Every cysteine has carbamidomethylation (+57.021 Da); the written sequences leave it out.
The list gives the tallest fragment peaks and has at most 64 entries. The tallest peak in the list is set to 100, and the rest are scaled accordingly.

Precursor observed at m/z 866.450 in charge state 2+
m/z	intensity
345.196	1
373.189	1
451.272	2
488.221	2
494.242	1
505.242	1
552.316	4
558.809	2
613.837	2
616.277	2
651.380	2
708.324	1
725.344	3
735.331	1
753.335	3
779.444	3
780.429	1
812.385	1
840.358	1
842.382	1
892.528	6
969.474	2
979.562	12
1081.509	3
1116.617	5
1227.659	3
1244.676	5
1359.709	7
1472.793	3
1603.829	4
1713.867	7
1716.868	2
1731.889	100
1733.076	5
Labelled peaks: 451.272 y3 +YLR, 552.316 y4 +T, 651.380 y5 +V, 779.444 y6 +Q, 892.528 y7 +L, 979.562 y8 +S, 1116.617 y9 +H, 558.809 y9 2+, 1244.676 y10 +Q, 1359.709 y11 +D, 1472.793 y12 +L, 1603.829 y13 +M, 373.189 b4, 488.221 b5 +D, 616.277 b6 +Q, 753.335 b7 +H, 840.358 b8 +S, 1081.509 b10 +LQ, 1227.659 y10-NH3, 613.837 y10-H2O 2+, 735.331 b7-H2O, 345.196 a4, 725.344 a7, 1731.889 precursor
Plausible peptides:
1. GAMLDQHSLQVTYLR (near certain, 99%)
Monoisotopic mass: 1730.8774 Da
Matched intensity: 89%
Bonds covered: 11 of 14
Organism: Caulobacter vibrioides
Termini: one end was not made by the enzyme
Residues whose order the peaks leave open: G1-A2, Y13-R15

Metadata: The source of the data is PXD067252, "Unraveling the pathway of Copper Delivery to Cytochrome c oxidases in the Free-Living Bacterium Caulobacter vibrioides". Derived from Caulobacter vibrioides NA1000. Recorded for this sample: strain: NA1000; material: whole cells. Peptides were generated by digestion with trypsin. Run on timsTOF Pro.